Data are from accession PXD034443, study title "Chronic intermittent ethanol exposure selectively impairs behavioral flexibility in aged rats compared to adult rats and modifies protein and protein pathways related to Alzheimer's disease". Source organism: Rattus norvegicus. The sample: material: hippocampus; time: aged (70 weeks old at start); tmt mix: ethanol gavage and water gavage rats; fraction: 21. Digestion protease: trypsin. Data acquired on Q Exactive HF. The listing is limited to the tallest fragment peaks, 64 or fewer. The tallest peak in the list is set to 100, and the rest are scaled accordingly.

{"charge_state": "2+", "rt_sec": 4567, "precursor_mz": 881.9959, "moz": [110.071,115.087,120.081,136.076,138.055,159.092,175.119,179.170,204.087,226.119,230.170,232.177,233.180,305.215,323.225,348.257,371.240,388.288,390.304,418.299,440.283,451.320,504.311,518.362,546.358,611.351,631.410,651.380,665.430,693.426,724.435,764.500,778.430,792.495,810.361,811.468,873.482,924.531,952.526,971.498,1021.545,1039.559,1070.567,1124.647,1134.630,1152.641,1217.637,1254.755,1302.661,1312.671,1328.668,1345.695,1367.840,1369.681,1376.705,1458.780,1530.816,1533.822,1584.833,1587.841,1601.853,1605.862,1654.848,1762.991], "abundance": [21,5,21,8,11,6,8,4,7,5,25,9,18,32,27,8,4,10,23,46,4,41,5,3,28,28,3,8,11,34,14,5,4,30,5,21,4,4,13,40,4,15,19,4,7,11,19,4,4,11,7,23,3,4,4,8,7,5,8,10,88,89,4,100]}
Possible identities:
  [TMTpro]-IQFVC[Carbamidomethyl]SLC[Carbamidomethyl]K[TMTpro] [very high, 99%]
Chemical formula: C66[13C]14H133N15[15N]4O20S2
Theoretical neutral mass: 1761.9767 Da
Precursor mass error: +0.3 ppm
Backbone bonds with an ion: 8 of 8
Precursor neutral mass: 1761.977 Da
Peak annotations: 451.320 is y1; 611.351 is y2; 724.435 is y3; 811.468 is y4; 971.498 is y5; 1070.567 is y6; 1217.637 is y7; 1345.695 is y8; 418.299 is b1; 546.358 is b2; 693.426 is b3; 792.495 is b4; 952.526 is b5; 1039.559 is b6; 1152.641 is b7; 1312.671 is b8; 1328.668 is y8-NH3; 1021.545 is b6-H2O; 1134.630 is b7-H2O; 390.304 is a1; 518.362 is a2; 665.430 is a3; 764.500 is a4; 924.531 is a5; 1124.647 is a7; 873.482 is parent-NH3(2+); 1762.991 is parent; 120.081 is imm(F); 305.215 is intact tag